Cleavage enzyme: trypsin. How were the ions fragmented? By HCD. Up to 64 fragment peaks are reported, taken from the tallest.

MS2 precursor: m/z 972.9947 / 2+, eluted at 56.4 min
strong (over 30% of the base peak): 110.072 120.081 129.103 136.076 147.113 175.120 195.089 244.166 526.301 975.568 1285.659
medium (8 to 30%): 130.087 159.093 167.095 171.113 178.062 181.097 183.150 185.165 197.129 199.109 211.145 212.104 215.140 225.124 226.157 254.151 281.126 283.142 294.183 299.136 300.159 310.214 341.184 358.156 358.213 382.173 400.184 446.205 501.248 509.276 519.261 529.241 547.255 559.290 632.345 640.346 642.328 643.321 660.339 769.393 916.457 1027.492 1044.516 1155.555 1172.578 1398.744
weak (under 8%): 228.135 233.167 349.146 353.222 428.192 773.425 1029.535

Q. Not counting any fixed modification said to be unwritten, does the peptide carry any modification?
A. No modification to report.

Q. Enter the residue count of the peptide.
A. 17 residues long.

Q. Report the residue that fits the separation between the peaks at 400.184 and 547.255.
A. The gap amounts to 147.071; the matching residue is phenylalanine (F) at residue mass 147.068.

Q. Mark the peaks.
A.
immonium F 120.081
y1-H2O+ 129.103
y1-NH3+ 130.087
y1+ 147.113
a2+ 171.113
b2-H2O+ 181.097
b2+ 199.109
internal-PN 212.104
y2-H2O+ 226.157
y2+ 244.166
internal-PNS-H2O 281.126
internal-NPA 283.142
internal-PNS 299.136
y3-NH3+ 341.184
y3+ 358.213
b4-H2O+ 382.173
b4+ 400.184
internal-PNSF 446.205
y5-NH3+ 509.276
a5+ 519.261
y5+ 526.301
b5-H2O+ 529.241
b5+ 547.255
internal-PNSFI 559.290
a6+ 632.345
y6+ 640.346
b6-H2O+ 642.328
b6+ 660.339
y7+ 769.393
b7+ 773.425
y8+ 916.457
y9-NH3+ 1027.492
b9+ 1029.535
y9+ 1044.516
y10-NH3+ 1155.555
y10+ 1172.578
y11+ 1285.659
y12+ 1398.744

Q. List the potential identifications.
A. TPNSFILQQFENPANPK
Confidence: 0.99

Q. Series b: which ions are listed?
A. b2, b4, b5, b6, b7 and b9.

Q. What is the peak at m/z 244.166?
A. At m/z 244.166: y2+, corresponding to the last 2 residues (PK), charge 1+.

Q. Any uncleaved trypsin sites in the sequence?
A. Zero missed sites.